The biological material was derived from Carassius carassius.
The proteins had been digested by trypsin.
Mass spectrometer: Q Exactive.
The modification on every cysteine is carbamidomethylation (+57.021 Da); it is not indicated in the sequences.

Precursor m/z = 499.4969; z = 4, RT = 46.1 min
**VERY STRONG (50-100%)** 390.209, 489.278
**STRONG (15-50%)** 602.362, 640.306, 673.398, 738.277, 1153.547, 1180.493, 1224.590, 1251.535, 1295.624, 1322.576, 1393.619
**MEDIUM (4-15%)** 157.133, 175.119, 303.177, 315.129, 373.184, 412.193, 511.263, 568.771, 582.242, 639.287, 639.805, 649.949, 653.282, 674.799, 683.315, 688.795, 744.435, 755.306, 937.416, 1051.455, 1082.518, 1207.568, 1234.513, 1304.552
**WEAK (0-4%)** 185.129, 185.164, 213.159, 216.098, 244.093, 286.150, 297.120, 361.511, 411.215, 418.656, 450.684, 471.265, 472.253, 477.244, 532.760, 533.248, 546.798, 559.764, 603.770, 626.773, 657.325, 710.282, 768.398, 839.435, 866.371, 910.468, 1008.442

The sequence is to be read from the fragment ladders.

The precursor appears at m/z 499.4969 with charge 4+; its neutral mass is 1993.958 Da.

The y series goes from the C-terminus, and its starting value is water plus a proton (19.018):
y1 175.119: +156.101 = R
y2 303.177: +128.058 = Q
y3 390.209: +87.032 = S
y4 489.278: +99.069 = V
y5 602.362: +113.084 = L/I
y6 673.398: +71.036 = A
y7 744.435: +71.037 = A
End of the y ladder to MH+: 1250.53 = an open gap

b series, N-terminal end first, starting from the mass of a proton (1.007):
b? 738.277: +737.270 = an open gap
b? 866.371: +128.094 = K
b? 937.416: +71.045 = A
b? 1051.455: +114.039 = N
b? 1180.493: +129.038 = E
b? 1251.535: +71.042 = A
b? 1322.576: +71.041 = A
b? 1393.619: +71.043 = A

The steps fix <gap 737.270>KANEAAALVSQR, where a mass stands for residues that they leave open. Any L could be I.

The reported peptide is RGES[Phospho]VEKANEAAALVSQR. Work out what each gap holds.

RGES[Phospho]VE weighs 737.275, for the gap of 737.270.
Calculated mass 1993.958 Da; observed 1993.958 Da.

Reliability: confident, 99%
Annotation:
| m/z | ion |
|---|---|
| 157.133 | internal AL-CO |
| 175.119 | y1 |
| 185.129 | internal AL |
| 185.164 | internal LV-CO |
| 213.159 | internal LV |
| 216.098 | internal SQ |
| 244.093 | internal NE |
| 286.150 | y2-NH3 |
| 297.120 | internal ANE-H2O |
| 303.177 | y2 |
| 315.129 | internal ANE |
| 373.184 | y3-NH3 |
| 390.209 | y3 |
| 412.193 | b4-H3PO4 |
| 471.265 | y4-H2O |
| 472.253 | y4-NH3 |
| 477.244 | b9-H3PO4^2+ |
| 489.278 | y4 |
| 511.263 | b5-H3PO4 |
| 582.242 | b10-NH3^2+ |
| 602.362 | y5 |
| 640.306 | b6-H3PO4 |
| 653.282 | b12-NH3^2+ |
| 673.398 | y6 |
| 688.795 | b13-NH3^2+ |
| 710.282 | a6 |
| 738.277 | b6 |
| 744.435 | y7 |
| 768.398 | b7-H3PO4 |
| 839.435 | b8-H3PO4 |
| 866.371 | b7 |
| 937.416 | b8 |
| 1051.455 | b9 |
| 1082.518 | b10-H3PO4 |
| 1153.547 | b11-H3PO4 |
| 1180.493 | b10 |
| 1224.590 | b12-H3PO4 |
| 1234.513 | b11-NH3 |
| 1251.535 | b11 |
| 1295.624 | b13-H3PO4 |
| 1304.552 | b12-H2O |
| 1322.576 | b12 |
| 1393.619 | b13 |